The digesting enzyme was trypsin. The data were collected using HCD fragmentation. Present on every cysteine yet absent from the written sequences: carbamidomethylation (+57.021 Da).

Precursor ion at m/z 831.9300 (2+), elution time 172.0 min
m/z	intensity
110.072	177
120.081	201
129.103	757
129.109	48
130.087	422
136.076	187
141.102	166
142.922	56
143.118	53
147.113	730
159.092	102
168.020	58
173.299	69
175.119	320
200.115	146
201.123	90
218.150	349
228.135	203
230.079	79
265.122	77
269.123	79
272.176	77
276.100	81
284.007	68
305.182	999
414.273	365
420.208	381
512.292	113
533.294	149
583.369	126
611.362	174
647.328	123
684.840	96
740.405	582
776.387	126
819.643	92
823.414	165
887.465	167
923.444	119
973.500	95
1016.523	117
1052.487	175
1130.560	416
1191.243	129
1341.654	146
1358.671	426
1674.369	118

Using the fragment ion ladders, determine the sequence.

Charge 2+ and m/z 831.9300 put the neutral mass of the precursor at 1661.845 Da.

For the y series, read from the C-terminus and start from water plus a proton (19.018):
y1 147.113: +128.095 = K
y2 218.150: +71.037 = A
y3 305.182: +87.032 = S
y4 420.208: +115.026 = D
y5 533.294: +113.086 = L/I
y6 647.328: +114.034 = N
y7 776.387: +129.059 = E
y8 923.444: +147.057 = F
y9 1052.487: +129.043 = E
Whole peptide (MH+) minus the last y ion: 610.37 = an open gap

Start at 1.007 (a proton) and follow the b series from the N-terminus:
b? 200.115: +199.108 = a gap consistent with A + Q
b? 512.292: +312.177 = an open gap
b? 611.362: +99.070 = V
b? 740.405: +129.043 = E
b? 887.465: +147.060 = F
b? 1016.523: +129.058 = E
b? 1130.560: +114.037 = N
b? 1358.671: +228.111 = a gap consistent with D + L/I, or E + V, or M + P
Gap from the last b ion to MH+ - H2O: 286.17 = an open gap

Partial sequence: {199.108}{312.177}VEFENLDSAK. Leu and Ile weigh the same, so both are written L.

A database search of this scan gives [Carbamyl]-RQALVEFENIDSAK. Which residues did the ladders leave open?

Gap 199.108 -> [Carbamyl]-R (199.107)
Gap 312.177 -> QAL (312.180)
Its calculated mass is 1661.837 Da, and the precursor gives 1661.845.

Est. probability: 99%
Marked peaks: 120.081: imm F, 129.103: y1-18, 130.087: y1-17, 147.113: y1, 200.115: b1, 201.123: y2-17, 218.150: y2, 228.135: int(NI), 305.182: y3, 420.208: y4, 512.292: b4, 533.294: y5, 583.369: a5, 611.362: b5, 647.328: y6, 740.405: b6, 776.387: y7, 823.414: prec-17^2, 887.465: b7, 923.444: y8, 1016.523: b8, 1052.487: y9, 1130.560: b9, 1341.654: b11-17, 1358.671: b11